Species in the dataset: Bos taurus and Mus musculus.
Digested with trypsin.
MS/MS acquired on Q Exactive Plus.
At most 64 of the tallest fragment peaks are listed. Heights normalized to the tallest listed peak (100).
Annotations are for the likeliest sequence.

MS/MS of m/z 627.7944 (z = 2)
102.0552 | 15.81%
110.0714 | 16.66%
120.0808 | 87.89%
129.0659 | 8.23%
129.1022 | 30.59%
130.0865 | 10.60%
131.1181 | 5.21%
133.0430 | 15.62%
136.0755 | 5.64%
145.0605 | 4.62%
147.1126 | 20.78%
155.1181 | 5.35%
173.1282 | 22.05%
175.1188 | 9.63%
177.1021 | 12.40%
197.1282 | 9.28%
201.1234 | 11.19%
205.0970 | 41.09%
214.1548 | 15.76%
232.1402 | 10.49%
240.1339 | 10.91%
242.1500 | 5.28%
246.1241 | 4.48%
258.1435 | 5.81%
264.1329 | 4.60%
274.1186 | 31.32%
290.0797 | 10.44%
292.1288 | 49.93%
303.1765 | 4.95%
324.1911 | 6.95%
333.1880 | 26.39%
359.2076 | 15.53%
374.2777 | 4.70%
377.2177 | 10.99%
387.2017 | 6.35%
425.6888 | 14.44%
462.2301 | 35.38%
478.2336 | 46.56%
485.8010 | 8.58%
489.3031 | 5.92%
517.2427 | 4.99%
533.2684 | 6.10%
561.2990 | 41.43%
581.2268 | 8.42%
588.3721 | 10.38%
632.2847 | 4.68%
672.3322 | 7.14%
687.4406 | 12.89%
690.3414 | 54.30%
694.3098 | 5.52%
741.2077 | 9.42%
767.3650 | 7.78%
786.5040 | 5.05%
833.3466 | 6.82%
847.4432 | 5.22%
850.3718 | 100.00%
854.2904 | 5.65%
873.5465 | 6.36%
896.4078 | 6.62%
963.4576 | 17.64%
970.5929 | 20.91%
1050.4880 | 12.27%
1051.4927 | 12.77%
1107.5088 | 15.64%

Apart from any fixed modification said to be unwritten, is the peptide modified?
Modified: yes (carbamidomethylation on C5).

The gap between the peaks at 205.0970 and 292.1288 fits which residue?
The separation is 87.0318, consistent with serine (S) at residue mass 87.0320.

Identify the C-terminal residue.
Arginine, symbol R.

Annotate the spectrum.
175.1188 [y1] | 232.1402 [y2] | 333.1880 [y3] | 462.2301 [y4] | 561.2990 [y5] | 690.3414 [y6] | 850.3718 [y7] | 425.6888 [y7²⁺] | 963.4576 [y8] | 1050.4880 [y9] | 1107.5088 [y10] | 205.0970 [b2] | 292.1288 [b3] | 672.3322 [y6-H2O] | 833.3466 [y7-NH3] | 274.1186 [b3-H2O] | 387.2017 [b4-H2O] | 177.1021 [a2] | 264.1329 [a3] | 145.0605 [int. GS] | 173.1282 [int. SL-CO] | 201.1234 [int. SL] | 240.1339 [int. GSL-H2O] | 258.1435 [int. GSL] | 290.0797 [int. C(+57.02)E] | 102.0552 [immonium E] | 120.0808 [immonium F] | 133.0430 [immonium C(cam)] | 1051.4927 [y9+i]

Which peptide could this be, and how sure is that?
FGSLC(+57.02)EVETGR, probability 0.99

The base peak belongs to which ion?
Ion: y7. m/z: 850.3718. Corresponds to the last 7 residues (CEVETGR), charge 1+.

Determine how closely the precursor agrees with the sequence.
Since the calculated m/z is 627.7928, the error works out to +2.6 ppm.

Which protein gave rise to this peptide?
Agrin (Agrn, A2ASQ1, Mus musculus), residues 437 to 447.

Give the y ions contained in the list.
y1, y2, y3, y4, y5, y6, y7, y8, y9 and y10.